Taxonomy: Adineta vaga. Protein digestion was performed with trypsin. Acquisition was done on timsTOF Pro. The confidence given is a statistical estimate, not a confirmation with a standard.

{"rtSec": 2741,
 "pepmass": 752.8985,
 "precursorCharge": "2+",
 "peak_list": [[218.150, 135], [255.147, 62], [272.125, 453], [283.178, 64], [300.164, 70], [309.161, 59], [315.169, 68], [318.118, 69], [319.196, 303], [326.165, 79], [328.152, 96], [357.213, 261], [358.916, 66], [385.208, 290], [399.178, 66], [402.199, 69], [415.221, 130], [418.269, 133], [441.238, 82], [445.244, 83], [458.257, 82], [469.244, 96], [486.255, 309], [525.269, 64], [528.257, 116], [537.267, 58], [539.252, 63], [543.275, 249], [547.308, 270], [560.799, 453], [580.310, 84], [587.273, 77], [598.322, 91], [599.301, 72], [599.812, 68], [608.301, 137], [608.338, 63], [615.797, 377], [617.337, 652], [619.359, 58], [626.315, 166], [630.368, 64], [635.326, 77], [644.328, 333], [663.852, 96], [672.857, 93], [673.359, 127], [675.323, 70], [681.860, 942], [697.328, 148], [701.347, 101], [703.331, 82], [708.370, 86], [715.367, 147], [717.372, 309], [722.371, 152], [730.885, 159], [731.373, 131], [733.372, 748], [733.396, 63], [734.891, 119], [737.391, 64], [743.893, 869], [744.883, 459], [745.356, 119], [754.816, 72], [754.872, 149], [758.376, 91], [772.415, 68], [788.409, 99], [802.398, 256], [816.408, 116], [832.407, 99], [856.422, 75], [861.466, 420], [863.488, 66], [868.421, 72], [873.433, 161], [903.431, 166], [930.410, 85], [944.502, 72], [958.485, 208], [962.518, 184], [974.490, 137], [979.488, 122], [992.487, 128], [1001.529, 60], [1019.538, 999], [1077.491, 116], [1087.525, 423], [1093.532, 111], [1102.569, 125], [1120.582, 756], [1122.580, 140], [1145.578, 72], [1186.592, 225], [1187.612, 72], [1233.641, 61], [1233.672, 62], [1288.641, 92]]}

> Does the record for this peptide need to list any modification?
Negative.

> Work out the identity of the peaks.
[(218.15, "y2"), (319.20, "y3"), (418.27, "y4"), (547.31, "y5"), (1019.54, "y10"), (1120.58, "y11"), (560.80, "y11²⁺"), (1233.67, "y12"), (617.34, "y12²⁺"), (681.86, "y13²⁺"), (717.37, "y14²⁺"), (272.13, "b3"), (385.21, "b4"), (486.26, "b5"), (958.49, "b10"), (1087.53, "b11"), (1186.59, "b12"), (644.33, "b13²⁺"), (701.35, "y7-H2O"), (415.22, "y8-H2O²⁺"), (1001.53, "y10-H2O"), (1102.57, "y11-H2O"), (608.34, "y12-H2O²⁺"), (672.86, "y13-H2O²⁺"), (708.37, "y14-H2O²⁺"), (635.33, "b13-H2O²⁺"), (357.21, "a4"), (743.89, "parent-H2O²⁺"), (402.20, "int(TKGD)"), (673.36, "y13-H2O²⁺ M+1")]

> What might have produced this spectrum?
* AAEITATKGDEVTAK (confident)

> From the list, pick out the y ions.
y2, y3, y4, y5, y10, y11, y12, y13 and y14.